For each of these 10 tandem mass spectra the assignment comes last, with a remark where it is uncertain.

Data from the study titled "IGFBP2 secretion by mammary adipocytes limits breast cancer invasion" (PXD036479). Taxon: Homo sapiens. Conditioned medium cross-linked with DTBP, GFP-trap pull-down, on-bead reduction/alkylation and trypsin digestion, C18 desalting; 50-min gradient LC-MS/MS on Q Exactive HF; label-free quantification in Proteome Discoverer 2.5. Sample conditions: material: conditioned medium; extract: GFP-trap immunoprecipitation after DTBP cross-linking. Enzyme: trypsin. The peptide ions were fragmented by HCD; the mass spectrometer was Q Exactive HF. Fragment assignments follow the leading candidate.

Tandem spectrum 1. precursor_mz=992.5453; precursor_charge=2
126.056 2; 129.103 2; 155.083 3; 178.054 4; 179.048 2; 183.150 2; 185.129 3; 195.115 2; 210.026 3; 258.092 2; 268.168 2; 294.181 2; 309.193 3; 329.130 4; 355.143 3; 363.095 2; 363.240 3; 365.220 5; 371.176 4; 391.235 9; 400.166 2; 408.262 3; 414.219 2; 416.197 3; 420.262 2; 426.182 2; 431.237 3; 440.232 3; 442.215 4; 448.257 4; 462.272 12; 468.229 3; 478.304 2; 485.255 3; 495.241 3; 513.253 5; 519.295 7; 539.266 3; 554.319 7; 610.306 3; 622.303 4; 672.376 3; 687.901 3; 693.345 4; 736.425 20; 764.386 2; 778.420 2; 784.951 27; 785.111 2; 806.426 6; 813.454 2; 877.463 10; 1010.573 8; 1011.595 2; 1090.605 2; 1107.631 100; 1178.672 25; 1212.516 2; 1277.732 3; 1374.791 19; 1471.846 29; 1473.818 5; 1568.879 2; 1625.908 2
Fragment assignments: 1107.631 y(13); 1471.846 y(17); 784.951 y(18)++; 1178.672 y(14); 736.425 y(17)++; 1374.791 y(16); 462.272 int(PPPVA); 877.463 b(10); 391.235 int(PPPV); 1010.573 y(12); 554.319 y(13)++; 806.426 b(9); 513.253 b(6); 365.220 int(PPVA); 329.130 int(ACGP); 687.901 y(16)++; 1277.732 y(15); 431.237 y(5); 485.255 a(6); 355.143 int(CGPP); 416.197 b(5); 495.241 b(6)-H2O; 610.306 b(7); 185.129 b(2); 672.376 y(8); 155.083 int(GP); 1568.879 y(18); 268.168 int(PVA); 195.115 int(PP); 813.454 y(19)++; 294.181 int(PPV); 258.092 int(CGP); 1090.605 y(13)-NH3; 1625.908 y(19)
Assignment: LAACGPPPVAPPAAVAAVAGGAR [near certain]

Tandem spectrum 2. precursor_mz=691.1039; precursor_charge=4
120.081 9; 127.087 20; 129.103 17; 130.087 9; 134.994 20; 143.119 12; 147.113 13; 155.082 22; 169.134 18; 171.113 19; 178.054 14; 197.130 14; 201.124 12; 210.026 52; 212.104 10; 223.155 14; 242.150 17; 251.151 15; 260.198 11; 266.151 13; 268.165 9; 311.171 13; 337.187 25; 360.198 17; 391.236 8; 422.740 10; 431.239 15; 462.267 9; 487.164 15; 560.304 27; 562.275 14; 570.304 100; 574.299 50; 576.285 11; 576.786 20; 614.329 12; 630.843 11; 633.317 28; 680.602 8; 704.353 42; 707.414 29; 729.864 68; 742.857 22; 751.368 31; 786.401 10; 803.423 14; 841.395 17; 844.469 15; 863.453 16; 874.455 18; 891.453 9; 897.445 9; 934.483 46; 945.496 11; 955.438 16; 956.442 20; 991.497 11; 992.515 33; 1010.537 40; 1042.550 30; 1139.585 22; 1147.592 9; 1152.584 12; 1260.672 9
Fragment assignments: 574.299 b(10)++; 1010.537 b(9); 992.515 b(9)-H2O; 751.368 y(12)++; 707.414 y(6); 155.082 b(2); 742.857 y(12)-NH3++; 127.087 a(2); 129.103 y(1)-H2O; 487.164 int(PNC[+57.0215]D); 844.469 y(7); 147.113 y(1); 630.843 b(11)++; 260.198 y(2); 422.740 y(7)++; 130.087 y(1)-NH3; 1147.592 b(10); 1260.672 b(11); 268.165 b(3); 897.445 b(8)
Assignment: GPLEHLYSLHIPNC[+57.0215]DK[+43.0058]HGLYNLK [long shot]

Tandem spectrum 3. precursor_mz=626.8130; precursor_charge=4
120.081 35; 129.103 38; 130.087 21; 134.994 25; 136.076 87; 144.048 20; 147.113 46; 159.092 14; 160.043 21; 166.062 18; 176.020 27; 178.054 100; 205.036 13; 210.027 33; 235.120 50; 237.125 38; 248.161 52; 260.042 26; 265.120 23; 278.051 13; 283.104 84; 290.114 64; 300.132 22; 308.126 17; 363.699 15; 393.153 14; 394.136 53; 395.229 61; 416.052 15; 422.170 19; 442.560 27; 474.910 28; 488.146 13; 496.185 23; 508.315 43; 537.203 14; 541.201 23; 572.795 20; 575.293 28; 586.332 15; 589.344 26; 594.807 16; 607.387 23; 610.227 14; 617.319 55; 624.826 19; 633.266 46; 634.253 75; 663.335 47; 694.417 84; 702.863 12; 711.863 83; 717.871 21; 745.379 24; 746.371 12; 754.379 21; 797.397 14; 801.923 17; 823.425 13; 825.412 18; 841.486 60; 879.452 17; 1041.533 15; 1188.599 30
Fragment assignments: 136.076 Y immonium; 634.253 y(5); 147.113 y(1); 129.103 y(1)-H2O; 745.379 b(13)-H2O++; 754.379 b(13)++; 130.087 y(1)-NH3; 572.795 b(10)++; 422.170 y(3); 801.923 b(14)-H2O++; 879.452 b(15)++; 537.203 y(4)
Assignment: LPDERGPLEHLYSLHIPN[+0.9840]C[+57.0215]DK [very likely]

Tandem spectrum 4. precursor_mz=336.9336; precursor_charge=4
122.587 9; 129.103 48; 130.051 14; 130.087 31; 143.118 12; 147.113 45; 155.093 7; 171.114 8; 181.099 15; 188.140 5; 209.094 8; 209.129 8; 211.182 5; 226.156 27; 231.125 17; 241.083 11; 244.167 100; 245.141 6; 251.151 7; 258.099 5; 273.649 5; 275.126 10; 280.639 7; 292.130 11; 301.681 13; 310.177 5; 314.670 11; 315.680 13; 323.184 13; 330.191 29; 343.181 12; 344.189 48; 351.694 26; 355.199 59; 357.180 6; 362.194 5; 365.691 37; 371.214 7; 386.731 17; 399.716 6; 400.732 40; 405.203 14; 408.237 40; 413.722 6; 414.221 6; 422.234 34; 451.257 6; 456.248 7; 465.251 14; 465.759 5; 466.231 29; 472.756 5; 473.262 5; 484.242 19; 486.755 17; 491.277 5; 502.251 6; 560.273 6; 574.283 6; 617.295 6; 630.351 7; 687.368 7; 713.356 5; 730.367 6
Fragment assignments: 244.167 y(2); 355.199 y(3)-H2O; 129.103 y(1)-H2O; 147.113 y(1); 365.691 b(7)++; 422.234 b(8)++; 130.087 y(1)-NH3; 226.156 y(2)-H2O; 484.242 y(4)-H2O; 486.755 b(9)++; 405.203 b(4)-H2O; 323.184 int(GKH); 122.587 y(2)++; 280.639 b(5)++; 357.180 b(7)-NH3++; 560.273 b(5); 414.221 b(8)-NH3++ isotope; 730.367 b(7); 413.722 b(8)-NH3++; 502.251 y(4); 713.356 b(7)-NH3
Assignment: [+43.0058]-GGKHHLGLEEPK [likely]

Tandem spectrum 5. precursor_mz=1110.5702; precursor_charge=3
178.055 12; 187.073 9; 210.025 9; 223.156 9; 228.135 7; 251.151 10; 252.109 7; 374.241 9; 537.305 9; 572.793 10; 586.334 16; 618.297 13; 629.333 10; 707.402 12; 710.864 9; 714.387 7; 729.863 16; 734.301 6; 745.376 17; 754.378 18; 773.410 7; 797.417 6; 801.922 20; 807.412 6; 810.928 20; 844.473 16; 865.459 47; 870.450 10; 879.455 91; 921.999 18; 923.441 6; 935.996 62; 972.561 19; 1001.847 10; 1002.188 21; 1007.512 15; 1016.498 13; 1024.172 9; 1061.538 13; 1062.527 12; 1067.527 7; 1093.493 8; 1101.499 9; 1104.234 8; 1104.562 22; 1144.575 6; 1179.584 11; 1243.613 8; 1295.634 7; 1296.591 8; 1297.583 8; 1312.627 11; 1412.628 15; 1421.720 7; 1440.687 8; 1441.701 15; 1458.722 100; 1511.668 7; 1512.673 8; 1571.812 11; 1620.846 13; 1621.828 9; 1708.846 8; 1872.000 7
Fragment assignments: 1458.722 y(12); 879.455 b(15)++; 935.996 b(16)++; 1104.562 prec-NH3+++; 1002.188 y(25)+++ isotope; 801.922 b(14)-H2O++; 810.928 b(14)++; 972.561 y(8); 754.378 b(13)++; 745.376 b(13)-H2O++; 729.863 y(12)++; 844.473 y(7); 1007.512 b(9); 1441.701 y(12)-NH3; 1620.846 b(14); 707.402 y(6); 1571.812 y(13); 629.333 b(11)++; 251.151 int(HL); 870.450 b(15)-H2O++; 1001.847 y(25)+++; 572.793 b(10)++; 374.241 y(3); 223.156 int(HL-CO); 710.864 b(12)++; 537.305 y(4); 1104.234 prec-H2O+++; 1440.687 y(12)-H2O; 1708.846 y(14); 228.135 int(NL); 1144.575 b(10)
Assignment: LPDERGPLEHLYSLHIPNC[+57.0215]DKHGLYNLK isolated at M+1 [very likely]

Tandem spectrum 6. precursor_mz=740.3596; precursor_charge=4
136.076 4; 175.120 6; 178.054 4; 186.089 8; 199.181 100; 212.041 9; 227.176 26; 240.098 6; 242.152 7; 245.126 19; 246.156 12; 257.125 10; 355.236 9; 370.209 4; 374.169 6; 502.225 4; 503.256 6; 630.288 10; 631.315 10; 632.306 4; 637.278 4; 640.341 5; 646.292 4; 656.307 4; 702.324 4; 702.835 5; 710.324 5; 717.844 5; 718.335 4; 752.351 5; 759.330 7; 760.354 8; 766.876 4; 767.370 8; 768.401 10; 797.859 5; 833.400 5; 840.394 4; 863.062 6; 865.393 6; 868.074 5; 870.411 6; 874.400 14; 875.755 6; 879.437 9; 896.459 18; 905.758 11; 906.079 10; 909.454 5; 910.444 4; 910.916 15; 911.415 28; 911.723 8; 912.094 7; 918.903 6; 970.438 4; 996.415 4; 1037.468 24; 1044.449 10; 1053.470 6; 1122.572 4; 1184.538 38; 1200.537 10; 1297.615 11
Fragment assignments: 199.181 a(2); 1184.538 y(9); 911.415 y(23)+++; 227.176 b(2); 1037.468 y(8); 874.400 y(7); 246.156 y(2); 1297.615 y(10); 257.125 int(QQ); 631.315 y(5); 355.236 b(3); 879.437 b(16)-NH3++; 760.354 y(6); 186.089 int(QG); 242.152 int(IQ); 175.120 y(1); 503.256 y(4); 918.903 y(14)++; 717.844 y(11)++; 797.859 y(12)++; 640.341 int(PTIRGD); 370.209 int(IQGA); 996.415 y(16)-NH3++; 136.076 Y immonium
Assignment: LIQGAPTIRGDP[+15.9949]EC[+57.0215]HLFYNEQQEAR [long shot] / LIQGAP[+15.9949]TIRGDPEC[+57.0215]HLFYNEQQEAR [long shot]
Too few site-determining ions to place the modification firmly.

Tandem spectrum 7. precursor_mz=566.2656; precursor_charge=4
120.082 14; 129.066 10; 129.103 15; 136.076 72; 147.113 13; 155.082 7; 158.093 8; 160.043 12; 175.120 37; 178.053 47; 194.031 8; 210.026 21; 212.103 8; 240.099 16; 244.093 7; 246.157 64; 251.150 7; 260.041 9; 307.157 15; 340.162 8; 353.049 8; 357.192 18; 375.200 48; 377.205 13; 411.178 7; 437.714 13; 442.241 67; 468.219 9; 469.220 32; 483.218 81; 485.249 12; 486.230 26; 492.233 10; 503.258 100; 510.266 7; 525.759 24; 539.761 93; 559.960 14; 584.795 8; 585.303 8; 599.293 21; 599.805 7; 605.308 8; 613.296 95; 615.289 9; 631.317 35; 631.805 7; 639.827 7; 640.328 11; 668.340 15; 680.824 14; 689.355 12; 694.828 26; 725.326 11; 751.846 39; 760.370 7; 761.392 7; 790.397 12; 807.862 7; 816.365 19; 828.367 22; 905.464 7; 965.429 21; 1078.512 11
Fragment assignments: 503.258 y(4); 613.296 b(10)++; 539.761 b(9)++; 483.218 b(8)++; 136.076 Y immonium; 442.241 b(4); 246.157 y(2); 375.200 y(3); 751.846 b(12)++; 175.120 y(1); 631.317 y(5); 694.828 b(11)++; 486.230 y(4)-NH3; 828.367 b(7); 965.429 b(8); 816.365 b(13)++; 357.192 y(3)-H2O; 668.340 b(6); 307.157 y(5)-H2O++; 120.082 F immonium; 485.249 y(4)-H2O; 1078.512 b(9); 158.093 y(1)-NH3; 251.150 int(HL); 244.093 int(NE); 807.862 b(13)-NH3++; 760.370 y(6)
Assignment: IRGDPEC[+57.0215]HLFYNEQQEAR [near certain]

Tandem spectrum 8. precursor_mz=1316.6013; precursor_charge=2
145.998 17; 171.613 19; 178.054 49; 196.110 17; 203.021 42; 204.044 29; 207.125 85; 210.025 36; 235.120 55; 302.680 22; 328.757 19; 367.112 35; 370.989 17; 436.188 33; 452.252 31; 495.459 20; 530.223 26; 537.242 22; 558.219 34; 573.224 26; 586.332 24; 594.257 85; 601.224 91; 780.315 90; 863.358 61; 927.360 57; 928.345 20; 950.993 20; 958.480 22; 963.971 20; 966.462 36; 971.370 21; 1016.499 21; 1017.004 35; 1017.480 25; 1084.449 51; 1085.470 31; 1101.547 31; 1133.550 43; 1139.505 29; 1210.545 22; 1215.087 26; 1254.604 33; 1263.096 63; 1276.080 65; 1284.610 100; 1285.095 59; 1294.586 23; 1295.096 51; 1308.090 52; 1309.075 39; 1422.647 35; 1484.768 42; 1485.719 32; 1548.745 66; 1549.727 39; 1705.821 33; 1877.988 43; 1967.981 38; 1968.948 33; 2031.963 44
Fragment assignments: 601.224 b(4); 780.315 y(7); 594.257 y(5); 1548.745 y(14); 863.358 y(8)-CH4SO; 927.360 y(8); 1308.090 prec-NH3++; 1084.449 b(9); 2031.963 y(19); 1133.550 y(21)++; 1967.981 y(19)-CH4SO; 367.112 b(2); 1422.647 b(12); 1017.004 y(19)++ isotope; 436.188 y(3); 1705.821 b(15); 1101.547 y(21)-CH4SO++; 204.044 b(1); 1139.505 y(10); 1215.087 y(22)++; 573.224 a(4); 1294.586 b(11); 537.242 y(4); 1210.545 y(11); 971.370 b(8); 1016.499 y(19)++
Assignment: [+43.0058]-C[+57.0215]YPHPGSELPLQALVM[+15.9949]GEGTC[+57.0215]EK [very likely]

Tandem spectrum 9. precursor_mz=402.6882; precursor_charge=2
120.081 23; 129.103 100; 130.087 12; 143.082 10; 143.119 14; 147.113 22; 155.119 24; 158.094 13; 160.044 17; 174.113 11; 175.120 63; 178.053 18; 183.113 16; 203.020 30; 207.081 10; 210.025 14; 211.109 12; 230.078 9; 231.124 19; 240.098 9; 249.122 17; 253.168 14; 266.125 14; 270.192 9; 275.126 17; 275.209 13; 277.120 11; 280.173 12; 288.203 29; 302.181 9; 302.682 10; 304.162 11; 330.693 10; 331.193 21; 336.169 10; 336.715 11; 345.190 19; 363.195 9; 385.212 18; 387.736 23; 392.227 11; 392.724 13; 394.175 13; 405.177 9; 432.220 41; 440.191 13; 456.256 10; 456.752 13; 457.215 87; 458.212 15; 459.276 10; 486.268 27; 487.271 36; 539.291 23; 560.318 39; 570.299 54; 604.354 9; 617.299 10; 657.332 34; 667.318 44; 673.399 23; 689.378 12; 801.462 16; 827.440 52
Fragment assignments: 457.215 y(4); 175.120 y(1); 570.299 y(5); 657.332 y(6); 440.191 y(4)-NH3; 394.175 prec-NH3++; 158.094 y(1)-NH3; 207.081 a(2)
Assignment: M[+15.9949]SLN[-17.0265]GQR [toss-up] / M[+15.9949]SLNGQ[-17.0265]R [long shot]
Too few site-determining ions to place the modification firmly.

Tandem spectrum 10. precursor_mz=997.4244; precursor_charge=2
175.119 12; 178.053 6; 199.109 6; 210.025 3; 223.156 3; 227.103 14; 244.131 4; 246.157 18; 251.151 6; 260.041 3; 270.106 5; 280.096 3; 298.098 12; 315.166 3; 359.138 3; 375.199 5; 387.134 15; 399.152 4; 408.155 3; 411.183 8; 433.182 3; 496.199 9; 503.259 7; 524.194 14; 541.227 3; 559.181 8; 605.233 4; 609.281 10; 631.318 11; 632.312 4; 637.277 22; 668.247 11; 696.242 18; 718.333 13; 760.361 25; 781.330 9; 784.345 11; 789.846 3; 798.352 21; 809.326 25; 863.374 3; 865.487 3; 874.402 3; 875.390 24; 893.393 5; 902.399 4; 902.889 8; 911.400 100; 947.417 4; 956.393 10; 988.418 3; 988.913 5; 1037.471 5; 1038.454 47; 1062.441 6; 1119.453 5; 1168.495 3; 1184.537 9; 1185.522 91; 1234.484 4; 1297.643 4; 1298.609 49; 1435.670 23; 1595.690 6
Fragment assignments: 911.400 y(14)++; 1185.522 y(9); 1298.609 y(10); 1038.454 y(8); 809.326 b(7); 760.361 y(6); 875.390 y(7); 1435.670 y(11); 637.277 int(PEC[+57.0215]HL); 798.352 y(12)++; 246.157 y(2); 696.242 b(6); 387.134 int(PEC[+57.0215]); 524.194 int(PEC[+57.0215]H); 227.103 int(PE); 718.333 y(11)++; 298.098 int(C[+57.0215]H); 175.119 y(1); 668.247 a(6); 784.345 int(PEC[+57.0215]HLF); 631.318 y(5); 956.393 b(8); 781.330 a(7); 902.889 y(14)-NH3++; 411.183 int(C[+57.0215]HL); 559.181 b(5); 503.259 y(4); 1595.690 y(12); 251.151 int(HL); 199.109 int(PE-CO); 988.913 prec-NH3++; 270.106 b(3); 375.199 y(3); 1119.453 b(9); 902.399 y(14)-H2O++; 399.152 b(4); 1234.484 b(10); 789.846 y(12)-NH3++; 988.418 prec-H2O++; 1168.495 y(9)-NH3; 223.156 int(HL-CO)
Assignment: GDPEC[+57.0215]HLFYN[+0.9840]EQQEAR [near certain]